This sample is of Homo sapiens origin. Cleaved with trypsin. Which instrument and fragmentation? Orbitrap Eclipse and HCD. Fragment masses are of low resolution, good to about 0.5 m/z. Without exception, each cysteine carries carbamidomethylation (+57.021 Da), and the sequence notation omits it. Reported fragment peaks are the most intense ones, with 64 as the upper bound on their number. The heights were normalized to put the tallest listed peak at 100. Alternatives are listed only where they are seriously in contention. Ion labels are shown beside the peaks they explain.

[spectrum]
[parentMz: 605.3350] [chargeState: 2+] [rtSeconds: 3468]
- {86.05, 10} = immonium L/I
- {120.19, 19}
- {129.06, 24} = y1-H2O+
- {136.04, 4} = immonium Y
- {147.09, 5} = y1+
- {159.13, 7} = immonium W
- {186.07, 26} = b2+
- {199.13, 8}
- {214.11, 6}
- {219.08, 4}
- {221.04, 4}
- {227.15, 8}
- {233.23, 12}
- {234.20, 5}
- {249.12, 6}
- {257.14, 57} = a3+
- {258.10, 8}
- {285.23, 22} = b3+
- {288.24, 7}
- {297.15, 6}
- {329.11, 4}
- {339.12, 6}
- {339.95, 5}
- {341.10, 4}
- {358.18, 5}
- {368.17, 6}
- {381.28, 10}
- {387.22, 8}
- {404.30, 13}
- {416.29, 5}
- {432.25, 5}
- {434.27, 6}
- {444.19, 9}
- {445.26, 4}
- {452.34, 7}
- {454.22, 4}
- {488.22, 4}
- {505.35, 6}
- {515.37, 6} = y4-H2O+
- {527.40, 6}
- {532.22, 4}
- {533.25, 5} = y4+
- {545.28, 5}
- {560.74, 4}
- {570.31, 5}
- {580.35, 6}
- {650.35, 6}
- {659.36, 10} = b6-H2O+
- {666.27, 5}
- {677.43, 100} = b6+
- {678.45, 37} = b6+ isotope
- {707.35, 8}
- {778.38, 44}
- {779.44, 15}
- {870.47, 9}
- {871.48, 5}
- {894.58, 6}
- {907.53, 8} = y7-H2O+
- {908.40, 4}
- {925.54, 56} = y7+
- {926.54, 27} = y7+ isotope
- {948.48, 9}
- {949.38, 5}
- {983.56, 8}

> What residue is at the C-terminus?
It is lysine (K).

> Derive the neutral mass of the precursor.
Subtract 1.00728 from the m/z and multiply the result by 2: 1208.655 Da.

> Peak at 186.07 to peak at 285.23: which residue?
Delta = 99.16; match: valine (V) (residue mass 99.07).

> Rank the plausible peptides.
#1 KGVYQTLSWK (confidence 0.95)

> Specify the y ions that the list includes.
y1, y4 and y7.